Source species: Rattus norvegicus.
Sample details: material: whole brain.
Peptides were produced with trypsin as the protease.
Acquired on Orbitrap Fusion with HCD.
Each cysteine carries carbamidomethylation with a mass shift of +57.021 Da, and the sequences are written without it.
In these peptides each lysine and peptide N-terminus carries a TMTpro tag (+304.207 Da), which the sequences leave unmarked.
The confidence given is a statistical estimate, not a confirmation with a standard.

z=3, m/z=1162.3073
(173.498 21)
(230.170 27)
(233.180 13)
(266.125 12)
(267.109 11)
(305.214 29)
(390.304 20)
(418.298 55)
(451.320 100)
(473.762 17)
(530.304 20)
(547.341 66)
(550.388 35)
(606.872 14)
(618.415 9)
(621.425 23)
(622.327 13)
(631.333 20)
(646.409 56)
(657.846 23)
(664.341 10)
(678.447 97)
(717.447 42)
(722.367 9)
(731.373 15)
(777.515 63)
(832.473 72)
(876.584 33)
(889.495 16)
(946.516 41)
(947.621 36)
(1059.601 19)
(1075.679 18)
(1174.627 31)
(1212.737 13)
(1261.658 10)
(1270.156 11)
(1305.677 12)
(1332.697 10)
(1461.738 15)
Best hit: LEVADGGLDSAELATQLGVEHQAVVGAVK (almost certain)
Elemental formula: C140[13C]14H256N36[15N]4O50; Explained intensity: 82%; Cleavages seen: 21 of 28; Precursor neutral mass: 3483.900 Da; Residues the ladder does not order: L13-E20
What each peak is: 451.320 y1, 678.447 y4, 832.473 b5, 547.341 b2, 777.515 y5, 646.409 b3, 418.298 b1, 717.447 b4, 946.516 b7, 947.621 y7, 550.388 y2, 876.584 y6, 1174.627 b9, 305.214 cleaved tag, 621.425 y3, 390.304 a1, 1059.601 b8, 1075.679 y8, 889.495 b6, 1461.738 b12, 606.872 y9^2, 1212.737 y9, 266.125 HQ internal, 267.109 EH internal, 1261.658 b10, 1332.697 b11, 618.415 a3